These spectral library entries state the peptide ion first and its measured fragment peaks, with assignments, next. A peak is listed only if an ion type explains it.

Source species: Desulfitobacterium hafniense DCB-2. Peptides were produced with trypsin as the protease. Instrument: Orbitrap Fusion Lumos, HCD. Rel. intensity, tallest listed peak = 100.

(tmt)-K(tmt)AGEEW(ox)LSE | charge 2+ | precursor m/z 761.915
1. 148.0605:11 "y1"
2. 217.0823:5 "y2-H2O"
3. 230.1704:59 "whole tag"
4. 235.0926:14 "y2"
5. 422.7696:41 "b4^2"
6. 487.2906:100 "b5^2"
7. 559.4332:6 "a1"
8. 587.4299:15 "b1"
9. 588.3285:99 "b6^2"
10. 644.8707:10 "b7^2"
11. 658.4673:9 "b2"
12. 679.3823:6 "b8-H2O^2"
13. 715.4901:4 "b3"
14. 816.5378:15 "a4"
15. 844.5311:17 "b4"
16. 945.5806:20 "a5"
17. 973.5745:48 "b5"
18. 1147.6544:10 "a6"
19. 1175.6492:14 "b6"
Confidence in the match: 0.90

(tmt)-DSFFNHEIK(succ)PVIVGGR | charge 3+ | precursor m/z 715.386
1. 110.0718:74 "immonium H"
2. 120.0813:12 "immonium F"
3. 158.0932:6 "y1-NH3"
4. 169.1343:14 "internal PV-CO"
5. 175.1198:9 "y1"
6. 197.1293:21 "internal PV"
7. 230.1713:8 "whole tag"
8. 239.1151:4 "internal HE-CO"
9. 249.0995:3 "internal HE-H2O"
10. 267.1101:7 "internal HE"
11. 272.1367:8 "y3-NH3"
12. 289.1633:8 "y3"
13. 310.2141:17 "internal PVI"
14. 342.2041:3 "internal IK(succ)"
15. 345.1989:10 "b1"
16. 371.2057:6 "y4-NH3"
17. 388.2323:9 "y4"
18. 404.2365:3 "a2"
19. 409.2830:4 "internal PVIV"
20. 425.2415:6 "internal K(succ)PV"
21. 432.2315:14 "b2"
22. 480.7273:8 "b6-NH3^2"
23. 489.2400:23 "b6^2"
24. 501.3168:11 "y5"
25. 545.2487:7 "b7-NH3^2"
26. 551.3057:11 "a3"
27. 553.7617:28 "b7^2"
28. 579.3004:31 "b3"
29. 600.3856:8 "y6"
30. 610.3047:4 "b8^2"
31. 680.4121:5 "y7-NH3"
32. 697.4385:83 "y7"
33. 698.3740:11 "a4"
34. 726.3694:37 "b4"
35. 812.4174:16 "a5"
36. 840.4123:100 "b5"
37. 925.5499:22 "y8"
38. 949.4764:4 "a6"
39. 977.4698:9 "b6"
40. 1038.6342:25 "y9"
41. 1106.5148:6 "b7"
42. 1149.6655:4 "y10-H2O"
43. 1167.6771:12 "y10"
44. 1219.5999:3 "b8"
Confidence in the match: 0.90

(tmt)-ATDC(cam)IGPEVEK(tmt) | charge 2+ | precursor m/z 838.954
1. 133.0433:3 "immonium C(cam)"
2. 155.0819:4 "internal GP"
3. 199.1081:3 "internal PE-CO"
4. 227.1031:7 "internal PE"
5. 230.1707:100 "whole tag"
6. 273.2131:21 "a1"
7. 284.1248:9 "internal GPE"
8. 301.2083:24 "b1"
9. 326.1717:4 "internal PEV"
10. 374.2612:6 "a2"
11. 376.2771:38 "y1"
12. 377.1136:5 "internal TDC(cam)"
13. 383.1933:3 "internal GPEV"
14. 402.2564:13 "b2"
15. 487.3103:3 "y2-H2O"
16. 499.2724:4 "b3-H2O"
17. 505.3202:26 "y2"
18. 517.2839:84 "b3"
19. 604.3886:17 "y3"
20. 649.3199:36 "a4"
21. 677.3149:59 "b4"
22. 715.4211:3 "y4-H2O"
23. 733.4324:3 "y4"
24. 762.4041:28 "a5"
25. 790.3990:23 "b5"
26. 830.4847:28 "y5"
27. 847.4208:25 "b6"
28. 887.5060:52 "y6"
29. 944.4733:3 "b7"
30. 1000.5904:9 "y7"
31. 1045.5204:13 "a8"
32. 1073.5162:23 "b8"
33. 1144.5907:5 "a9"
34. 1160.6212:13 "y8"
35. 1172.5857:7 "b9"
36. 1275.6498:4 "y9"
37. 1301.6268:6 "b10"
38. 1376.6949:5 "y10"
Confidence in the match: 0.99

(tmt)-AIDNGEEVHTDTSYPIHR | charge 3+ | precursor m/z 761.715
1. 102.0552:12 "immonium E"
2. 110.0715:100 "immonium H"
3. 136.0760:5 "immonium Y"
4. 158.0928:4 "y1-NH3"
5. 175.1194:39 "y1"
6. 187.0718:4 "internal GE"
7. 230.1707:25 "whole tag"
8. 237.1356:9 "internal VH"
9. 239.1144:5 "internal HT"
10. 273.2133:12 "a1"
11. 295.1522:16 "y2-NH3"
12. 301.2084:23 "b1"
13. 312.1788:11 "y2"
14. 348.2028:4 "internal PIH"
15. 354.1420:6 "internal HTD"
16. 414.2933:16 "b2"
17. 505.2897:13 "y4-NH3"
18. 522.3167:20 "y4"
19. 529.3203:43 "b3"
20. 597.8057:5 "b9^2"
21. 604.7968:8 "y10-H2O^2"
22. 613.8024:4 "y10^2"
23. 643.3636:18 "b4"
24. 668.3521:5 "y5-NH3"
25. 672.3933:3 "a5"
26. 685.3804:10 "y5"
27. 700.3854:31 "b5"
28. 772.4112:12 "y6"
29. 801.4315:17 "a6"
30. 829.4281:58 "b6"
31. 855.4473:3 "y7-H2O"
32. 856.4363:4 "y7-NH3"
33. 873.4598:41 "y7"
34. 930.4763:28 "a7"
35. 958.4708:93 "b7"
36. 971.4674:4 "y8-NH3"
37. 988.4858:33 "y8"
38. 1029.5450:9 "a8"
39. 1057.5391:39 "b8"
40. 1071.5258:5 "y9-H2O"
41. 1072.5199:5 "y9-H2O isotope"
42. 1089.5348:56 "y9"
43. 1208.5797:5 "y10-H2O"
44. 1226.5967:18 "y10"
Confidence in the match: 0.99

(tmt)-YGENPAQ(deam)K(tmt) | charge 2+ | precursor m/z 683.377
1. 230.1709:100 "whole tag"
2. 365.2404:9 "a1"
3. 376.2773:18 "y1"
4. 393.2353:5 "b1"
5. 450.2568:6 "b2"
6. 505.3201:7 "y2"
7. 551.3038:9 "a3"
8. 576.3574:6 "y3"
9. 579.3000:13 "b3"
10. 665.3486:6 "a4"
11. 673.4111:26 "y4"
12. 674.3776:5 "precursor-H2O^2"
13. 674.8665:4 "precursor-NH3^2"
14. 693.3436:27 "b4"
15. 787.4522:8 "y5"
16. 861.4361:4 "b6"
17. 973.5184:6 "y7"
18. 990.4784:7 "b7"
Confidence in the match: 0.99